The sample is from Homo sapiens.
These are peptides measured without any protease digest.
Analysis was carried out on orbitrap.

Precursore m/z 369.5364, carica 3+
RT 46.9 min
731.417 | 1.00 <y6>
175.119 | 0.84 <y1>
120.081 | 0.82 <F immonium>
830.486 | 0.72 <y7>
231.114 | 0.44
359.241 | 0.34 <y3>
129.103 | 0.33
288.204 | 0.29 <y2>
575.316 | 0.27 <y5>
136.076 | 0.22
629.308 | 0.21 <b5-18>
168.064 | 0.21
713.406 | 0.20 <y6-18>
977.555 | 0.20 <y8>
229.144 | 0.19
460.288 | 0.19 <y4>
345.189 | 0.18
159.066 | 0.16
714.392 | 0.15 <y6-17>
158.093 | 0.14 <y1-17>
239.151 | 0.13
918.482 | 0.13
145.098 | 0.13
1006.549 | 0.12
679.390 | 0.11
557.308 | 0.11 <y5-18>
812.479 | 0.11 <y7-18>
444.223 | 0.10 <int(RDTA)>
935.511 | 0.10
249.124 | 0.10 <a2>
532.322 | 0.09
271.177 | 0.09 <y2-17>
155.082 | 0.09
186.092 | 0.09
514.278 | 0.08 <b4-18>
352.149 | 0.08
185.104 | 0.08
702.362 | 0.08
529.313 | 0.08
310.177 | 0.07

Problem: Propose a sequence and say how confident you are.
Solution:
1. EFVRDTALR, probability 99%

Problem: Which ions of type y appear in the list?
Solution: y1, y2, y3, y4, y5, y6, y7 and y8.

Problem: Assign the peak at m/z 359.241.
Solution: m/z 359.241 corresponds to y3, i.e. the last 3 residues (ALR), charge 1+.

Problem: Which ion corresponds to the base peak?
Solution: It is y6 at m/z 731.417: the last 6 residues (RDTALR), charge 1+.

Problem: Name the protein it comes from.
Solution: Stalled ribosome sensor GCN1 (GCN1, Q92616), residues 1791 to 1799.